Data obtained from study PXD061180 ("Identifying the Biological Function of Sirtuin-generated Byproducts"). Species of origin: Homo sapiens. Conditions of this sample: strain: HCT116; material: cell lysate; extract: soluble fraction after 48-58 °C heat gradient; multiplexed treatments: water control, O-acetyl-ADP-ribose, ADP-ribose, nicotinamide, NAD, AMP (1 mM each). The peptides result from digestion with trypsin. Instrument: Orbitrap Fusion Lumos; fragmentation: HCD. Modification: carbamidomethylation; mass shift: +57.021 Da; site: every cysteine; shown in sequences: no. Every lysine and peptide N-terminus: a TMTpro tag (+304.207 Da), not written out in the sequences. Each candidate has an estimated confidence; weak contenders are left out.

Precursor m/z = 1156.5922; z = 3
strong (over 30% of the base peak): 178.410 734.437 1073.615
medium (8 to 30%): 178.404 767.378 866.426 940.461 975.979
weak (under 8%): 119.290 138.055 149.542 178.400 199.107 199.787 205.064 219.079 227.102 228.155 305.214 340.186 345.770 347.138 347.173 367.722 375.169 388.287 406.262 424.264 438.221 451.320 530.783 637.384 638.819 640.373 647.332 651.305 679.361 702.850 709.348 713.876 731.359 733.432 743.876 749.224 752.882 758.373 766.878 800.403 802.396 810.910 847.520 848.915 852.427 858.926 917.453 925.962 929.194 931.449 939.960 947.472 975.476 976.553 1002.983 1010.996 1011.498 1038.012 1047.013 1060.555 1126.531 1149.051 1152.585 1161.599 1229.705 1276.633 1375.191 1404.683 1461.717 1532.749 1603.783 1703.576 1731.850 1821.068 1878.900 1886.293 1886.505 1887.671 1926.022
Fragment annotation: 451.320 y1 +K; 637.384 y3 +GE; 734.437 y4 +P; 367.722 y4 2+; 847.520 y5 +I; 424.264 y5 2+; 1073.615 y7 +PE; 1229.705 y9 +GV; 406.262 b1 +T; 640.373 b3 +PH; 800.403 b4 +C; 947.472 b5 +F; 1060.555 b6 +L; 530.783 b6 2+; 1161.599 b7 +T; 1276.633 b8 +D; 638.819 b8 2+; 1404.683 b9 +Q; 702.850 b9 2+; 1461.717 b10 +G; 731.359 b10 2+; 1532.749 b11 +A; 766.878 b11 2+; 1603.783 b12 +A; 802.396 b12 2+; 1731.850 b13 +Q; 866.426 b13 2+; 1878.900 b14 +F; 939.960 b14 2+; 975.476 b15 2+ +A; 1010.996 b16 2+ +A; 931.449 b14-NH3 2+; 199.107 internal PE-CO; 205.064 internal M[Oxidation]G; 219.079 internal AM[Oxidation]; 227.102 internal PE; 340.186 internal PEI; 347.138 internal AAM[Oxidation]G; 347.173 internal AQF; 375.169 internal AM[Oxidation]GV; 305.214 intact tag; 767.378 b11 2+ isotope; 940.461 b14 2+ isotope; 975.979 b15 2+ isotope; 1011.498 b16 2+ isotope
Leading candidate: TPHCFLTDQGAAQFAAAM[Oxidation]GVPEIPGEK, high, 99%
Modifications: oxidation on M18 | Calculated monoisotopic mass: 3466.7510 Da | Precursor error: +1.1 ppm | Explained intensity: 59%